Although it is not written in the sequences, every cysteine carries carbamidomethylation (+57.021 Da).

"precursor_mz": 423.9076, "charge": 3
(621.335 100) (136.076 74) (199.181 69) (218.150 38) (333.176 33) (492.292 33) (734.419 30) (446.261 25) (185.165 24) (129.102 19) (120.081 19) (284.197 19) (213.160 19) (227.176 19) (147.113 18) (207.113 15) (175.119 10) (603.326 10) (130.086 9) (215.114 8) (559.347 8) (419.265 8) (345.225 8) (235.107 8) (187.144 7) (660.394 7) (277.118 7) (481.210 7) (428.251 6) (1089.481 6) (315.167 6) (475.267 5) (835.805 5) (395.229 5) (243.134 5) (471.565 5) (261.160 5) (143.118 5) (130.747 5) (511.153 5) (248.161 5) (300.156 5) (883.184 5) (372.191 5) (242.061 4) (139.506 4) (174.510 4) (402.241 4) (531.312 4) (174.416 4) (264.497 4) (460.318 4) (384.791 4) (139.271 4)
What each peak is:
m/z 147.113: y1
m/z 218.150: y2
m/z 333.176: y3
m/z 446.261: y4
m/z 559.347: y5
m/z 660.394: y6
m/z 213.160: b2
m/z 284.197: b3
m/z 129.102: y1-H2O
m/z 130.086: y1-NH3
m/z 315.167: y3-H2O
m/z 428.251: y4-H2O
m/z 185.165: a2
m/z 300.156: int. IN(deam)A
m/z 136.076: Y immonium
Proposed sequence: LVAYYTLIN(deam)AK - 99%
Modified residues: deamidation on N9; Molecular formula: C61H96N12O17; Theoretical neutral mass: 1268.7016 Da; Precursor error: -0.5 ppm; Bond coverage: 8 of 10; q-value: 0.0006

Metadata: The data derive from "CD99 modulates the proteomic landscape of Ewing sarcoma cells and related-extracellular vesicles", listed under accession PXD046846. Organism of origin: Homo sapiens. Vesicles precipitated from 24 h conditioned medium (vesicle-depleted serum) with ExoQuick-TC, desalted, RIPA lysis, acetone precipitation, reduction/alkylation, trypsin digestion; C18 UHPLC, Q Exactive Plus, positive mode, data-dependent top 10 HCD, label-free MaxQuant quantification. Experimental condition: strain: TC-71; material: extracellular vesicles from cell culture medium; health: Ewing sarcoma; medium: IMDM with 10% vesicle-depleted fetal bovine serum; time: 24 h conditioning; extract: RIPA lysate, tryptic digest. Protease for the digest: trypsin.